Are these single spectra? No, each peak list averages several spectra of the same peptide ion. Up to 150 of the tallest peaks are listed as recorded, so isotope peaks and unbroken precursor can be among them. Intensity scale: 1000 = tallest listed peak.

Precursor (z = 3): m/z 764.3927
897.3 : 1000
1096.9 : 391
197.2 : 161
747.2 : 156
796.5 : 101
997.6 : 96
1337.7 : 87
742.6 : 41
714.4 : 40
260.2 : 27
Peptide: VNLGDSNVRPLEVFMC[Carbamidomethyl]SVVR
Est. probability: 90%
Modified residues: carbamidomethylation on C16; Chemical formula: C98H163N29O30S2; Calculated monoisotopic mass: 2290.1562 Da; Share of listed intensity explained: 91%; Bond coverage: 5 of 19
Annotated peaks: b2-17 197.2; y12^2 747.2; y13^2 796.5; y15^2 897.3; y8 997.6; y19^2 1096.9

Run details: The sample was prepared from Zea mays. Which fragmentation method? HCD. Low-resolution MS/MS; allow 0.5 m/z on fragment masses.